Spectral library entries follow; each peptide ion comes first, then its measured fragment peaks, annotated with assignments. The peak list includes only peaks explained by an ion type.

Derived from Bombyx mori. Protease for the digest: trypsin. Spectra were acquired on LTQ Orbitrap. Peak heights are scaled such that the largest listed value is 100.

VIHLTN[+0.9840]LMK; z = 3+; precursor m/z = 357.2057
(130.086, 3)[y1-NH3]  (147.112, 3)[y1]  (251.149, 10)[int(IH)]  (278.152, 11)[y2]
(282.678, 3)[b5²⁺]  (332.207, 4)[b3-H2O]  (340.191, 9)[b6²⁺]  (391.237, 14)[y3]
(420.224, 17)[y7-H2O²⁺]  (429.229, 26)[y7²⁺]  (476.766, 26)[y8-H2O²⁺]  (485.771, 100)[y8²⁺]
(506.262, 19)[y4]  (679.374, 4)[b6]  (720.392, 8)[y6]  (792.458, 4)[b7]
Assignment confidence: near certain, 99%

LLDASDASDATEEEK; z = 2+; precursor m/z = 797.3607
(342.201, 12)[b3]  (534.238, 18)[y4]  (597.285, 11)[b6-H2O]  (615.295, 19)[b6]
(635.285, 28)[y5]  (675.266, 19)[y13-H2O²⁺]  (684.274, 13)[y13²⁺]  (686.333, 26)[b7]
(706.323, 31)[y6]  (773.365, 13)[b8]  (821.350, 48)[y7]  (888.393, 10)[b9]
(908.381, 100)[y8]  (959.431, 9)[b10]  (979.417, 56)[y9]  (1060.474, 10)[b11]
(1094.445, 62)[y10]  (1181.476, 62)[y11]  (1252.512, 21)[y12]  (1367.540, 54)[y13]
Assignment confidence: near certain, 99%